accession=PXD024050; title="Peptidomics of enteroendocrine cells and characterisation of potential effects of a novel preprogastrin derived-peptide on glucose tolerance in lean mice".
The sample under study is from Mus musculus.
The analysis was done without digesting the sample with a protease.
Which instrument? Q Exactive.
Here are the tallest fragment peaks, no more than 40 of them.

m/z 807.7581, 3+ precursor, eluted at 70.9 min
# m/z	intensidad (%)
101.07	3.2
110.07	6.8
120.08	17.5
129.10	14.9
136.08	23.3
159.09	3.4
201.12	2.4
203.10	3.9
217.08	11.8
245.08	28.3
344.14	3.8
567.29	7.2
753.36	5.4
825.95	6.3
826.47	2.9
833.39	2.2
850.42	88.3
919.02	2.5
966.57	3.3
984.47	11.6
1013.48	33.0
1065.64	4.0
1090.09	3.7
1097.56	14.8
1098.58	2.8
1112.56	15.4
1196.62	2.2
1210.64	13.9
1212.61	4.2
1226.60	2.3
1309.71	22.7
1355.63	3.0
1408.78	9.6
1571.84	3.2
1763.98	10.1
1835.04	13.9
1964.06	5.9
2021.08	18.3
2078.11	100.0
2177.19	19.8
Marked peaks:
567.29: y4
753.36: y5
850.42: y6
1013.48: y7
1112.56: y8
825.95: y13^2
1763.98: y14
1835.04: y15
1964.06: y16
2021.08: y17
2078.11: y18
2177.19: y19
245.08: b2
344.14: b3
984.47: b10
1097.56: b11
1210.64: b12
1309.71: b13
1408.78: b14
1571.84: b15
833.39: y6-NH3
217.08: a2
101.07: imm Q
136.08: imm Y
159.09: imm W
Possible sequences:
#1 DEVGGEALGRLLVVYPWTQRY (prob. 0.99)
Molecular formula: C111H169N29O32
Precursor error: +1.5 ppm
Bond coverage: 15 of 20
Precursor neutral mass: 2420.252 Da